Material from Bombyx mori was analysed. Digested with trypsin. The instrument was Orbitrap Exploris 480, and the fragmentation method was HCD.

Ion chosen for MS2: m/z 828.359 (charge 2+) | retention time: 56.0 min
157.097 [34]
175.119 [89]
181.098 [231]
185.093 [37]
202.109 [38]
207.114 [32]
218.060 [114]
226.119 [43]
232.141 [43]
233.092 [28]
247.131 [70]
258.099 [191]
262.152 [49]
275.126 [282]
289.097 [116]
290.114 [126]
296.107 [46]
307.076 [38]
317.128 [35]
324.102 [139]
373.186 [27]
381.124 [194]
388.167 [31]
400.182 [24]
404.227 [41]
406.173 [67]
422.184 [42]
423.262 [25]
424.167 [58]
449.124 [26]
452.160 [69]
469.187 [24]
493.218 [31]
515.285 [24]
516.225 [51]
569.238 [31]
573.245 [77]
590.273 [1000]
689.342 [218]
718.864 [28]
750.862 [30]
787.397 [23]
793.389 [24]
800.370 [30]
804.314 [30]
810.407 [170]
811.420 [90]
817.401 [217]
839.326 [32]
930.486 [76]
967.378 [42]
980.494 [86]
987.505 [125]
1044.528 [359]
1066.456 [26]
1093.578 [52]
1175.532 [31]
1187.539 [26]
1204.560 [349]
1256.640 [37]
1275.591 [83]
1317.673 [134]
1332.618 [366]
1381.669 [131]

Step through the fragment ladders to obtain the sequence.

Precursor: m/z 828.359; charge: 2+; neutral mass: 1654.703 Da.

y ladder (C-terminus first), start = water + proton (19.018):
y1 175.119: +156.101 = R
y2 262.152: +87.033 = S
y3 422.184: +160.032 = C(+57.02)
y4 493.218: +71.034 = A
y5 590.273: +97.055 = P
y6 689.342: +99.069 = V
y7 817.401: +128.059 = Q
y8 930.486: +113.085 = L/I
y9 987.505: +57.019 = G
y10 1044.528: +57.023 = G
y11 1204.560: +160.032 = C(+57.02)
y12 1275.591: +71.031 = A
y13 1332.618: +57.027 = G
End of the y ladder to MH+: 323.09 = possibly C(+57.02) + Y

b-ion series, N-terminus onward, starting at 1.007 (a proton):
b2 324.102: +323.095 = possibly C(+57.02) + Y
b3 381.124: +57.022 = G
b4 452.160: +71.036 = A
b 839.326: +387.166 = an unread stretch
b 967.378: +128.052 = Q
b 1066.456: +99.078 = V

What the steps support is [gap 323.095]GAC(+57.02)GGLQVPAC(+57.02)SR; they leave the rest open. L stands for leucine or isoleucine, which have the same mass.

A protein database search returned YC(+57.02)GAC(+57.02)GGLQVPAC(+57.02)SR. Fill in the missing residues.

323.095 Da is YC(+57.02), whose residues add up to 323.094.
Peptide mass: 1654.701 Da (calculated).

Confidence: 99%
Fragment annotation: 175.12 -> y1, 218.06 -> int C(+57.02)G, 262.15 -> y2, 289.10 -> int C(+57.02)GA, 296.11 -> a2, 324.10 -> b2, 381.12 -> b3, 388.17 -> int C(+57.02)GGL, 422.18 -> y3, 424.17 -> a4, 452.16 -> b4, 493.22 -> y4, 573.25 -> y5-NH3, 590.27 -> y5, 689.34 -> y6, 800.37 -> y7-NH3, 817.40 -> y7, 839.33 -> b8, 930.49 -> y8, 967.38 -> b9, 987.51 -> y9, 1044.53 -> y10, 1066.46 -> b10, 1187.54 -> y11-NH3, 1204.56 -> y11, 1275.59 -> y12, 1332.62 -> y13